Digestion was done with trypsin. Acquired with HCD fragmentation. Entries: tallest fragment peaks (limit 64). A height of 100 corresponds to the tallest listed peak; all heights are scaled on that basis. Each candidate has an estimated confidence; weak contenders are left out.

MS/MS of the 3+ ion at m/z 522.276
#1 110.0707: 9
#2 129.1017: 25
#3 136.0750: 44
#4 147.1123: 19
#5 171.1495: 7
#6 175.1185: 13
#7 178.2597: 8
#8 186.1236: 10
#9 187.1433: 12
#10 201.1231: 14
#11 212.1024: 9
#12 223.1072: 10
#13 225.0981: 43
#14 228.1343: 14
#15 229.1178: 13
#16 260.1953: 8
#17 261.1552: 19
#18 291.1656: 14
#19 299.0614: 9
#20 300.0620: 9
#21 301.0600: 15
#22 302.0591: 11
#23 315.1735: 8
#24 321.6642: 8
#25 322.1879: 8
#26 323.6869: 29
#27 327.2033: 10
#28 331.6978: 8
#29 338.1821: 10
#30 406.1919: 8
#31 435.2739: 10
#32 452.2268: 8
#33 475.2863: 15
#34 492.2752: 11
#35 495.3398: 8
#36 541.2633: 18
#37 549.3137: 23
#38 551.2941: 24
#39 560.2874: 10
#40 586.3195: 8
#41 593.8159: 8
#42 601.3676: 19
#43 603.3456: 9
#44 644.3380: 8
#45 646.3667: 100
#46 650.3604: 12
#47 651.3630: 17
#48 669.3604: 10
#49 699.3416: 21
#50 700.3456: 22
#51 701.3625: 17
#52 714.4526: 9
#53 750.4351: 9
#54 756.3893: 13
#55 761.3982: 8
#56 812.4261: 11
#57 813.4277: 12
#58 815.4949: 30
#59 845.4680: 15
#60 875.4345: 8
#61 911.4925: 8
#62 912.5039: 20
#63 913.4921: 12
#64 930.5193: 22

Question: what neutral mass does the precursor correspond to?
In daltons, 1563.806, from (m/z − 1.00728) × 3.

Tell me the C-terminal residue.
R, arginine.

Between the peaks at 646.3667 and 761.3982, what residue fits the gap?
Here the gap is 115.0315, a match for aspartate (D) with its residue mass of 115.0269.

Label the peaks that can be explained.
- imm. Y, 136.0750
- y1, 175.1185
- a2, 223.1072
- y5-NH3 2+, 315.1735
- y2, 322.1879
- y5 2+, 323.6869
- int KPT, 327.2033
- y3, 435.2739
- int PTLND, 541.2633
- y4, 549.3137
- y10 2+, 593.8159
- y5, 646.3667
- y6, 761.3982
- y7, 875.4345

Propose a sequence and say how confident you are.
YSKPTLNDPNLFR (99%)

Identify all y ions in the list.
y1, y2, y3, y4, y5, y6, y7 and y10.

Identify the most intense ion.
m/z 646.3667 is labelled y5, which refers to the last 5 residues (PNLFR), charge 1+.